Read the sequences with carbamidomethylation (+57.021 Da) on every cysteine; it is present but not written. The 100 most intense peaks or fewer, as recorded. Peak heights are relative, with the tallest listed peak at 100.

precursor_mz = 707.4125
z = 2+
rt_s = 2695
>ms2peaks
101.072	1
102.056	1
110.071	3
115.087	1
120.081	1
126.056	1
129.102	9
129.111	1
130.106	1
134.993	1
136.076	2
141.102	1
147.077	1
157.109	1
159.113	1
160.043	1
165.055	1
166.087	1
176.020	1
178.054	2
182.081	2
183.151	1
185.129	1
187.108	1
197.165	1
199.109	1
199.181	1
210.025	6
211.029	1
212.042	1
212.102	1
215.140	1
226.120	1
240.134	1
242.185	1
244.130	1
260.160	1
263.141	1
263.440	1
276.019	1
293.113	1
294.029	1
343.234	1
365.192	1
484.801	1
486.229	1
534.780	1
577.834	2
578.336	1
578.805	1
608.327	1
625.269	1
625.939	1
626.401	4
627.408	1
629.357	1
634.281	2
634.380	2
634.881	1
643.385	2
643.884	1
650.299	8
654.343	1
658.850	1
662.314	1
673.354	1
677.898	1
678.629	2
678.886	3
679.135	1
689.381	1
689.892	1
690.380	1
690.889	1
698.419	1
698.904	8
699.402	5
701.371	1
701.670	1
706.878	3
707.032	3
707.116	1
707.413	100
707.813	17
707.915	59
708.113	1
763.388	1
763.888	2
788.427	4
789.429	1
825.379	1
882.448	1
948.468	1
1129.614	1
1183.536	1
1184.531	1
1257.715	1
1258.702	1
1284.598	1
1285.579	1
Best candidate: RKIIDSVRGELQ
Assignment confidence: confident, 99%
Close rivals: none
Calculated mass: 1412.8100 Da
Precursor error: +0.3 ppm
Bonds covered: 6 of 11
Termini: one end was not made by the enzyme
Annotated peaks: p 2+ = 707.41 | p 2+ 13C = 707.92 | p-NH3 2+ = 698.90 | p-NH3 2+ 13C = 699.40 | b5 = 626.40 | y7 = 788.43 | b10 2+ = 577.83 | b11 2+ = 634.38 | imm. E = 102.06 | y11 = 1257.72 | y7 13C = 789.43 | y1 = 147.08 | b5 13C = 627.41 | b11 2+ 13C = 634.88 | p-H2O 2+ = 698.42 | imm. Q = 101.07 | y10 = 1129.61 | b8 2+ = 484.80 | y2 = 260.16 | y11 2+ = 629.36 | b10 2+ 13C = 578.34

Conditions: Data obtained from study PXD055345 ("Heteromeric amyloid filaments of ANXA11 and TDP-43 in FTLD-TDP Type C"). Organism of origin: Homo sapiens. Sample conditions: material: prefrontal cortex, sarkosyl-insoluble filament extract; clinical group: FTLD-TDP type C; extract: sarkosyl-insoluble, chymotrypsin digest; fraction: 3. Proteolysis: chymotrypsin. Note that the data were acquired on Q Exactive Plus with HCD fragmentation.